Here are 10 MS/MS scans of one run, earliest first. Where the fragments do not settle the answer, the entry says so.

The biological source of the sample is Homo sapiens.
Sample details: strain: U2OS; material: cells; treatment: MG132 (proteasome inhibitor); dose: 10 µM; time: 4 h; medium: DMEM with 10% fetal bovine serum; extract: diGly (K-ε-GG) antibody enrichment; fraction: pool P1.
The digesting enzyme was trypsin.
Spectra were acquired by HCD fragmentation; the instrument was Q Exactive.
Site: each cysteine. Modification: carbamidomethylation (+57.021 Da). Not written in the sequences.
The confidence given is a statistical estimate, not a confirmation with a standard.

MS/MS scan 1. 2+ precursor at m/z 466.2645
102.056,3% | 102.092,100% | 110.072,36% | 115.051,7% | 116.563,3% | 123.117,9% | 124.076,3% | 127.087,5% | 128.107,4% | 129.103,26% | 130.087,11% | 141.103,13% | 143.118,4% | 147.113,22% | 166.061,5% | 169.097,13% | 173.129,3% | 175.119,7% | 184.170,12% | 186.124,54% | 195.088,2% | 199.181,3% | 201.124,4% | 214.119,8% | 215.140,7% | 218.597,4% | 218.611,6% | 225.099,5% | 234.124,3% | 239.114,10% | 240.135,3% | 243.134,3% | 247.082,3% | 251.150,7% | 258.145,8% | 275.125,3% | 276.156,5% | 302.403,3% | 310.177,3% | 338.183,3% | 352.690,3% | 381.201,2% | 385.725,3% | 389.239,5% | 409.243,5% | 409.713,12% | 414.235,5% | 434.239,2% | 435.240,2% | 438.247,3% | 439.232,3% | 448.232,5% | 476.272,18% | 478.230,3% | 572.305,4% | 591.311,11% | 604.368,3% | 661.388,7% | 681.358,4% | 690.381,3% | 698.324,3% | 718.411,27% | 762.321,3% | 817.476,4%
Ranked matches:
#1 NVK(+114.04)SLEK: very strong, 99%
Mods: a diglycine remnant of ubiquitin on K3
Formula: C39H70N12O14
Peaks accounted for: E immonium = 102.056; y1-H2O = 129.103; y1-NH3 = 130.087; y1 = 147.113; a2 = 186.124; b2 = 214.119; y2-H2O = 258.145; y2 = 276.156; y3 = 389.239; y6^2 = 409.243; b3-H2O = 438.247; b3-NH3 = 439.232; y4 = 476.272; internal K(+114.04)SLE = 572.305; y5 = 718.411; y6 = 817.476

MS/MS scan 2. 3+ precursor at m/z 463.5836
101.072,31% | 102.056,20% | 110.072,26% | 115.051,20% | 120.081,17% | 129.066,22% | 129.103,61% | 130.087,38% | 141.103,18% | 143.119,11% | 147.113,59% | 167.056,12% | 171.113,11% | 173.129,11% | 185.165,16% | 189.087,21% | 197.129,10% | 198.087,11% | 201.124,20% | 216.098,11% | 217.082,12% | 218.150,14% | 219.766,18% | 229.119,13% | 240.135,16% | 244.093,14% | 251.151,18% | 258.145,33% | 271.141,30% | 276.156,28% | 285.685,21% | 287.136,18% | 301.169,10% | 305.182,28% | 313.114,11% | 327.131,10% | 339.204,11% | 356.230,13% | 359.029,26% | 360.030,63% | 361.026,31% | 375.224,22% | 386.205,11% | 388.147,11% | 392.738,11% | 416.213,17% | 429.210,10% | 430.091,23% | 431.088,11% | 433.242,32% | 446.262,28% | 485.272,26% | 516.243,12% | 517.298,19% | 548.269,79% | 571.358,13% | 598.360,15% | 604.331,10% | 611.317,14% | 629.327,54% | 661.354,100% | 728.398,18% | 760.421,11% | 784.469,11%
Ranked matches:
#1 LK(+114.04)DSAVLDQSAK: very strong, 99%
Mods: a diglycine remnant of ubiquitin on K2
Formula: C58H101N17O22
Peaks accounted for: Q immonium = 101.072; y1-H2O = 129.103; y1-NH3 = 130.087; y1 = 147.113; y2-NH3 = 201.124; y2 = 218.150; internal SAV-H2O = 240.135; internal SAV = 258.145; internal QSA = 287.136; y3 = 305.182; b2-NH3 = 339.204; b2 = 356.230; y4-NH3 = 416.213; y4 = 433.242; internal K(+114.04)DSA = 516.243; y5 = 548.269; b5-H2O = 611.317; b5 = 629.327; y6 = 661.354; b6 = 728.398; y7 = 760.421

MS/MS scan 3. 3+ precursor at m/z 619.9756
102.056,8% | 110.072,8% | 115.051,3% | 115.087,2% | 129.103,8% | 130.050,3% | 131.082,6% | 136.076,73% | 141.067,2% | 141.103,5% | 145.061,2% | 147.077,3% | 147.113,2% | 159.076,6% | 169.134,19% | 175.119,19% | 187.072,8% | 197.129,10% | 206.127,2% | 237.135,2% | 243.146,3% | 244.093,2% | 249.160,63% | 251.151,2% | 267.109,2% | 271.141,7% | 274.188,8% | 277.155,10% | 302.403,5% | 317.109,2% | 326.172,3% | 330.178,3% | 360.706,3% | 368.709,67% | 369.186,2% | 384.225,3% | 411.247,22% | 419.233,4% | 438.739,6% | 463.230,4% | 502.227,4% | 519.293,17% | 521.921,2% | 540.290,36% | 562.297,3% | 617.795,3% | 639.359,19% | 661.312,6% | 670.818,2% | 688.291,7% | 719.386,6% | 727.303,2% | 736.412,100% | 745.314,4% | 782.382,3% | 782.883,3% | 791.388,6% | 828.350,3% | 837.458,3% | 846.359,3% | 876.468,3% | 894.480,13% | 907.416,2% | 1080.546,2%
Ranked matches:
#1 YLK(+114.04)SGDGEGTPVEHVR: very strong, 99%
Mods: a diglycine remnant of ubiquitin on K3
Formula: C79H124N24O28
Peaks accounted for: E immonium = 102.056; H immonium = 110.072; internal GT-CO = 131.082; Y immonium = 136.076; internal GT-H2O = 141.067; internal SG = 145.061; internal GT = 159.076; internal PV-CO = 169.134; y1 = 175.119; internal GE = 187.072; internal PV = 197.129; y3^2 = 206.127; internal HV = 237.135; internal GEG = 244.093; a2 = 249.160; internal EH = 267.109; y2 = 274.188; b2 = 277.155; internal SGDG = 317.109; internal PVE = 326.172; internal K(+114.04)S = 330.178; y6^2 = 368.709; y3 = 411.247; y7^2 = 419.233; y8-H2O^2 = 438.739; internal PVEH = 463.230; b9-H2O^2 = 502.227; b3 = 519.293; y4 = 540.290; internal PVEHV = 562.297; y12-H2O^2 = 617.795; y5 = 639.359; y13-H2O^2 = 661.312; y6-NH3 = 719.386; y6 = 736.412; y14-H2O^2 = 782.382; y14-H2O^2 M+1 = 782.883; y14^2 = 791.388; y7 = 837.458; y8-H2O = 876.468; y8 = 894.480; y10 = 1080.546

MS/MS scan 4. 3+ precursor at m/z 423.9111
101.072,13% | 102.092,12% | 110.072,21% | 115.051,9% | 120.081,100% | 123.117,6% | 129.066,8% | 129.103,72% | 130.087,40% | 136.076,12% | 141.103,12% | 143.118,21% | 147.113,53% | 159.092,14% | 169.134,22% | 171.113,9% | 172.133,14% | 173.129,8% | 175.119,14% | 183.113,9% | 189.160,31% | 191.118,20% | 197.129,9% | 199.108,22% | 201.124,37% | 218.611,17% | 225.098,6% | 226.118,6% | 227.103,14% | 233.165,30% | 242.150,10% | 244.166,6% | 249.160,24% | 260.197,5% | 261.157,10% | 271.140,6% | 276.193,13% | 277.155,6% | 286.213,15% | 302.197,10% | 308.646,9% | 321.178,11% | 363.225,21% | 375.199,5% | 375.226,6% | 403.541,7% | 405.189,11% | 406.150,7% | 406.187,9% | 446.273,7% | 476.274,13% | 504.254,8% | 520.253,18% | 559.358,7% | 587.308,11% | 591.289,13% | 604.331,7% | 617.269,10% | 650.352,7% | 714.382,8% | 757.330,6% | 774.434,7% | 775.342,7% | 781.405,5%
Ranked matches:
#1 ISK(+114.04)LPEVQNK: strong, 90%
Mods: a diglycine remnant of ubiquitin on K3
Formula: C55H96N16O18
Peaks accounted for: Q immonium = 101.072; y1-H2O = 129.103; y1-NH3 = 130.087; y1 = 147.113; a2 = 173.129; b2-H2O = 183.113; b2 = 201.124; y2 = 261.157; y6 = 714.382

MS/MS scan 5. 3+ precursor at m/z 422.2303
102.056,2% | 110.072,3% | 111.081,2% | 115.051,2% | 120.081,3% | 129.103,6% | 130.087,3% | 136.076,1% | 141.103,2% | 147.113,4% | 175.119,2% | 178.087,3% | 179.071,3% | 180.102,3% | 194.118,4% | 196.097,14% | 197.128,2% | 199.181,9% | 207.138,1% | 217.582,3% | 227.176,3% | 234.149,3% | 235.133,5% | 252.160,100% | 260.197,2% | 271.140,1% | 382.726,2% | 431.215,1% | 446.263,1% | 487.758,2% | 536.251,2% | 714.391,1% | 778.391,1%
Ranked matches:
#1 LLIM(+15.99)K(+114.04)DM(+15.99)VR: strong, 90%
Mods: oxidation on M4, a diglycine remnant of ubiquitin on K5 and oxidation on M7
Formula: C53H97N15O16S2
Peaks accounted for: y1 = 175.119; a2 = 199.181; b2 = 227.176; y4 = 536.251; y5-CH4SO = 714.391; y5 = 778.391

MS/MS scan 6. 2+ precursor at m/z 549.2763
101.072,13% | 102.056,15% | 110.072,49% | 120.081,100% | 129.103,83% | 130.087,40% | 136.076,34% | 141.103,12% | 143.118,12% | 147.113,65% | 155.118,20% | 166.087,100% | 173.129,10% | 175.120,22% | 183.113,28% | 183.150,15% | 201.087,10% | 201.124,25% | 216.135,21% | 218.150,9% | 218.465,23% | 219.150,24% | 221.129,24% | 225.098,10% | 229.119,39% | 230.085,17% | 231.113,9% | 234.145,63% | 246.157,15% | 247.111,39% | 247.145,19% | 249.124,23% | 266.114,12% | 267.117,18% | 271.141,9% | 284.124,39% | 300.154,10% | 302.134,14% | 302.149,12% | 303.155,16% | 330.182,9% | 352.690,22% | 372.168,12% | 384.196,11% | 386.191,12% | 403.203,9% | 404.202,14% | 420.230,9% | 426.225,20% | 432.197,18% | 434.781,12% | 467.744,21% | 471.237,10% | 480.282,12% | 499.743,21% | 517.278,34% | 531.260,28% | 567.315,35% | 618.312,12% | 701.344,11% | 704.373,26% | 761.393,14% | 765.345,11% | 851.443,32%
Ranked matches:
#1 VM(+15.99)FHSFVSK: very strong, 99%
Mods: oxidation on M2
Formula: C51H76N12O13S
Peaks accounted for: H immonium = 110.072; F immonium = 120.081; y1-H2O = 129.103; y1-NH3 = 130.087; y1 = 147.113; b2-CH4SO = 183.113; y2-H2O = 216.135; y2 = 234.145; b2 = 247.111; b3-CH4SO = 330.182; y6^2 = 352.690; internal FHS = 372.168; y7^2 = 426.225; y8-CH4SO^2 = 467.744; internal HSFV = 471.237; y4 = 480.282; y8^2 = 499.743; parent-CH4SO^2 = 517.278; y5 = 567.315; b6-CH4SO = 701.344; y6 = 704.373; b6 = 765.345; y7 = 851.443

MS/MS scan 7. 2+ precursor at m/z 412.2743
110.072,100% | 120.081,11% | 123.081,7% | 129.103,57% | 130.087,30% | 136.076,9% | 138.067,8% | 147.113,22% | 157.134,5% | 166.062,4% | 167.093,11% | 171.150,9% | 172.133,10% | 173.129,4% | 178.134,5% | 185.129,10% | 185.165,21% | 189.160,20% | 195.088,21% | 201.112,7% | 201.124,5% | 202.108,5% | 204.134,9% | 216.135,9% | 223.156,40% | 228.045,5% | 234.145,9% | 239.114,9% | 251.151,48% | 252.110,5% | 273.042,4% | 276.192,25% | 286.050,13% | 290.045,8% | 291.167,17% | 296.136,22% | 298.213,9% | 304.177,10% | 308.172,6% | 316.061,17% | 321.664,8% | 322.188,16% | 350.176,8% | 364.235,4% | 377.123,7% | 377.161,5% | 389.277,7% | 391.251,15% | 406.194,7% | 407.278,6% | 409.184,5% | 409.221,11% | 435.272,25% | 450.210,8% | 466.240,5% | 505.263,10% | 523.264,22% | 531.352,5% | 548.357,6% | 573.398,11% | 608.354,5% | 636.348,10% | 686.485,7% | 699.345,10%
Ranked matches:
#1 HLLLTVK: moderate, 75%
#2 HLILTVK: very weak, 10%
These differ only by I and L, which have the same mass.
Peaks accounted for under the best match: H immonium = 110.072; y1-H2O = 129.103; y1-NH3 = 130.087; y1 = 147.113; a2 = 223.156; b2 = 251.151; b3 = 364.235; y5 = 573.398; y6 = 686.485

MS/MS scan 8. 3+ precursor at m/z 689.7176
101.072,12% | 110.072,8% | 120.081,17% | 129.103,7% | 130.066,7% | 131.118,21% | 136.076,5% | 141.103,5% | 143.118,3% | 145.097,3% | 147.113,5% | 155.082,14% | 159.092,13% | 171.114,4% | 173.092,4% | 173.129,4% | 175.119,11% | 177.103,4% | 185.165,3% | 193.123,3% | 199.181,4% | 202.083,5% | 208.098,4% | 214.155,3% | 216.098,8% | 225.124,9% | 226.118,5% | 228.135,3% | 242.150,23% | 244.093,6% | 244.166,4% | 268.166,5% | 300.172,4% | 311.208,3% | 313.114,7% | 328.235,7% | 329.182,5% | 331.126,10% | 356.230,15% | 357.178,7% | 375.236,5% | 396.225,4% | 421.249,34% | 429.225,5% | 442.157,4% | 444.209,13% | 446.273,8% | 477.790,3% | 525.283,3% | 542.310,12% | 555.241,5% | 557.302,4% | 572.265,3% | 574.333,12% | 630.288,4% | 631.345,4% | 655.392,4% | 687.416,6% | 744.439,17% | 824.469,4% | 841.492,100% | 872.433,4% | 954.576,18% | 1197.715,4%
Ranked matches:
#1 LQDSQLWK(+114.04)LPGLQATVR: very strong, 99%
Mods: a diglycine remnant of ubiquitin on K8
Formula: C92H151N27O27
Peaks accounted for: Q immonium = 101.072; internal GL-CO = 143.118; internal AT-CO = 145.097; internal PG = 155.082; W immonium = 159.092; internal GL = 171.114; internal AT = 173.092; y1 = 175.119; a2 = 214.155; internal SQ = 216.098; b2-NH3 = 225.124; b2 = 242.150; internal QD = 244.093; internal LPG = 268.166; internal LW = 300.172; internal QDS-H2O = 313.114; internal K(+114.04)L-CO = 328.235; a3 = 329.182; internal QDS = 331.126; internal K(+114.04)L = 356.230; b3 = 357.178; y3 = 375.236; internal PGLQ = 396.225; y8^2 = 421.249; internal WK(+114.04) = 429.225; b4 = 444.209; y4 = 446.273; y9^2 = 477.790; internal LWK(+114.04) = 542.310; b5-NH3 = 555.241; y5-NH3 = 557.302; b5 = 572.265; y5 = 574.333; internal LWK(+114.04)L = 655.392; y6 = 687.416; y7 = 744.439; y8-NH3 = 824.469; y8 = 841.492; y9 = 954.576

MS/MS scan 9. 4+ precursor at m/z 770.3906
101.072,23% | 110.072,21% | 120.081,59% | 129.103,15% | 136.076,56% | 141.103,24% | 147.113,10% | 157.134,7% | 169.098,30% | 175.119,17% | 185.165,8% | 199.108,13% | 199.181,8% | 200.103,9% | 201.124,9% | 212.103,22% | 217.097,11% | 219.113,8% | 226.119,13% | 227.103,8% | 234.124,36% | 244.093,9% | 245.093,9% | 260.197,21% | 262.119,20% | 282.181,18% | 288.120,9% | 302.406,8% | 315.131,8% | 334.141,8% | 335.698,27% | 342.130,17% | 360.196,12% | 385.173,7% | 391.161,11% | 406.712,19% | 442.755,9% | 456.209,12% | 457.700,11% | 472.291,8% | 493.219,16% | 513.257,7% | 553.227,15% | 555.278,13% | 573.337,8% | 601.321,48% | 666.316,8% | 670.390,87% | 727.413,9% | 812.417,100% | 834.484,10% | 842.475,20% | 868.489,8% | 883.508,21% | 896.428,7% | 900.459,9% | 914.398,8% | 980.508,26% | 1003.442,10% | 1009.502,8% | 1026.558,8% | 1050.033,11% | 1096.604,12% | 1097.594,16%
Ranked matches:
#1 APSAEVEM(+15.99)TAYVILAHVTAQPAPNPEDLK: strong, 90%
Mods: oxidation on M8
Formula: C136H216N34O45S
Peaks accounted for: Q immonium = 101.072; H immonium = 110.072; y1-H2O = 129.103; Y immonium = 136.076; a2 = 141.103; y1 = 147.113; b2 = 169.098; y2 = 260.197; internal SAE = 288.120; internal PED = 342.130; internal PSAE = 385.173; y7^2 = 406.712; b5 = 456.209; internal PNPED = 553.227; b6 = 555.278; y5 = 601.321; b7-H2O = 666.316; y7 = 812.417; b9-H2O = 914.398; y9 = 980.508; b10 = 1003.442; b20^2 = 1050.033

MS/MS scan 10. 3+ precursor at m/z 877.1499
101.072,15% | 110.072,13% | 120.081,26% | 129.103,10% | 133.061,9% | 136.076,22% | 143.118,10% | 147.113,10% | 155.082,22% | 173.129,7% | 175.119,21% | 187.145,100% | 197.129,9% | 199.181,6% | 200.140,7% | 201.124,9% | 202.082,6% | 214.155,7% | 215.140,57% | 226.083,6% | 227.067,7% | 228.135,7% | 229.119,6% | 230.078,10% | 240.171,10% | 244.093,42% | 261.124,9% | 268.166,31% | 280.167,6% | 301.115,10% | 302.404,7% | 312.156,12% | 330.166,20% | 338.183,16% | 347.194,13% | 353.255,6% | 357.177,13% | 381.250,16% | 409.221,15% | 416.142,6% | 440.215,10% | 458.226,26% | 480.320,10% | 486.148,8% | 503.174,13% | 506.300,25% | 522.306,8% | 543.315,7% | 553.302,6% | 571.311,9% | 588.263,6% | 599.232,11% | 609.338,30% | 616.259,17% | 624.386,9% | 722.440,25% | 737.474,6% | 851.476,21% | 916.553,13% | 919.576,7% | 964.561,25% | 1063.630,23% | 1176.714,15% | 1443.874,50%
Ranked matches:
#1 TLDQISDADNIPGLLVLK(+114.04)SLAYR: very strong, 99%
Mods: a diglycine remnant of ubiquitin on K18
Formula: C116H193N31O38
Peaks accounted for: Q immonium = 101.072; Y immonium = 136.076; internal PG = 155.082; internal IS-CO = 173.129; y1 = 175.119; a2 = 187.145; b2-H2O = 197.129; internal NI-CO = 200.140; internal IS = 201.124; internal DN-CO = 202.082; b2 = 215.140; internal NI = 228.135; internal LD = 229.119; internal DN = 230.078; internal DQ = 244.093; internal IPG = 268.166; internal ADN = 301.115; b3-H2O = 312.156; b3 = 330.166; y2 = 338.183; internal LDQ = 357.177; internal IPGL = 381.250; y3 = 409.221; internal DADN = 416.142; b4-H2O = 440.215; b4 = 458.226; internal PGLLV = 480.320; y4 = 522.306; a5 = 543.315; b5-H2O = 553.302; b5 = 571.311; y5 = 609.338; y12^2 = 722.440; y6 = 851.476; y7 = 964.561; y8 = 1063.630; y9 = 1176.714; y12 = 1443.874